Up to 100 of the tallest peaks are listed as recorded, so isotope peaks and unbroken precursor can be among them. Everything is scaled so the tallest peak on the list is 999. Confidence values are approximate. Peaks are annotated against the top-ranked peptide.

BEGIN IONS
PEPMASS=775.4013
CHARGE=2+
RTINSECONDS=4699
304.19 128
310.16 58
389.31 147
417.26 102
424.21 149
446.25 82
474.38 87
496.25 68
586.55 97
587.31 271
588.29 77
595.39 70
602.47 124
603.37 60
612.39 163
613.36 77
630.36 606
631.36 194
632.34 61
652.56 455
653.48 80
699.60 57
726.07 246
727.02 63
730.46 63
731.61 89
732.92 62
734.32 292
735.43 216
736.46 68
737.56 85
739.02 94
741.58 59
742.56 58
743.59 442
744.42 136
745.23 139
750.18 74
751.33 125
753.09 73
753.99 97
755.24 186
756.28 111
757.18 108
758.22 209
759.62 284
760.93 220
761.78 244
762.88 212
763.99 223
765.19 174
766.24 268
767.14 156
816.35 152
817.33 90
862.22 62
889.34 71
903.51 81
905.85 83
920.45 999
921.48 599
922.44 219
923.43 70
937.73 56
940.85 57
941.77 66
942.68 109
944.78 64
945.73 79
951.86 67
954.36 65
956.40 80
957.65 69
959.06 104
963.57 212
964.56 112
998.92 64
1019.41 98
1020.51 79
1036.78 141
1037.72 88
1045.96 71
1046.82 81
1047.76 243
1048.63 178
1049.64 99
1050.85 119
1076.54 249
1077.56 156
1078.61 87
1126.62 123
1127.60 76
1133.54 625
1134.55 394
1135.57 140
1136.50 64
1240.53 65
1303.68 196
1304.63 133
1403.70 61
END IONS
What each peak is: 304.19 = b3; 310.16 = y2; 389.31 = a4; 417.26 = b4; 424.21 = y3; 446.25 = a5; 474.38 = b5; 587.31 = y4; 588.29 = y4 13C; 612.39 = b7-H2O; 630.36 = b7; 631.36 = b7 13C; 652.56 = y11++; 726.07 = y12++; 734.32 = y5; 816.35 = b8; 817.33 = b8 13C; 920.45 = y6; 921.48 = y6 13C; 963.57 = b9; 964.56 = b9 13C; 1019.41 = y7; 1020.51 = y7 13C; 1076.54 = y8; 1077.56 = y8 13C; 1126.62 = b10; 1127.60 = b10 13C; 1133.54 = y9; 1134.55 = y9 13C; 1240.53 = b11; 1303.68 = y11; 1304.63 = y11 13C; 1403.70 = b12
Peptide candidates:
#1 VFGLGGVWFYNYK, probability 0.99
Formula: C79H104N16O17 | Theoretical neutral mass: 1548.7765 Da | Matched intensity: 49% | Bonds covered: 12 of 12 | Measured neutral mass: 1548.788 Da | Residues whose order the peaks leave open: none

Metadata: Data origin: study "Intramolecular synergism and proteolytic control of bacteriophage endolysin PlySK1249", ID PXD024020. The study covers Streptococcus agalactiae FSL S3-026 and Streptococcus dysgalactiae subsp. equisimilis SK1249. Cleavage enzyme: trypsin. Low-resolution MS/MS; allow 0.5 m/z on fragment masses.